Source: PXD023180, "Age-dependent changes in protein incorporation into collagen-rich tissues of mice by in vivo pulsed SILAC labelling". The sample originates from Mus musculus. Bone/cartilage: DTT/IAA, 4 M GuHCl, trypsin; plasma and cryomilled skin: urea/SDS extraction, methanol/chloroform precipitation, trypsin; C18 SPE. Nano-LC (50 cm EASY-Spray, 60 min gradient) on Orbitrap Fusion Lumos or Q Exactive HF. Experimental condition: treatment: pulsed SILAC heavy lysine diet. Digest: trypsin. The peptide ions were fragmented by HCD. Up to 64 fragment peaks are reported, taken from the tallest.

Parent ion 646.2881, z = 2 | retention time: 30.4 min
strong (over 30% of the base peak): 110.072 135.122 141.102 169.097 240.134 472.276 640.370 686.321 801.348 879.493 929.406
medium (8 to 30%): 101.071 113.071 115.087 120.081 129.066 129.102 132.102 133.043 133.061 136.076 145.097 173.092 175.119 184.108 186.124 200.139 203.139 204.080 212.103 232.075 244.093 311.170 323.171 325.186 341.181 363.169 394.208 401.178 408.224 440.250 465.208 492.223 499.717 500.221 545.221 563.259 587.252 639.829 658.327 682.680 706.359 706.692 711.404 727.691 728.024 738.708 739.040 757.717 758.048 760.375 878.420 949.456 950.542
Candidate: GNRGDSVDQC(cam)AL, 99%
Modified residues: carbamidomethylation on C10 | Chemical formula: C49H82N18O21S | Theoretical neutral mass: 1290.5623 Da | Precursor mass error: -0.5 ppm | Share of listed intensity explained: 22% | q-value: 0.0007 | From protein: Collagen alpha-3(VI) chain (Col6a3, E9PWQ3)
Assigned peaks:
101.071	imm(Q)
132.102	y1
133.043	imm(C(cam))
203.139	y2
363.169	y3
401.178	b8(2+)
465.208	b9(2+)
500.221	b5
545.221	b10(2+)
587.252	b6
658.327	a7
686.321	b7
801.348	b8
929.406	b9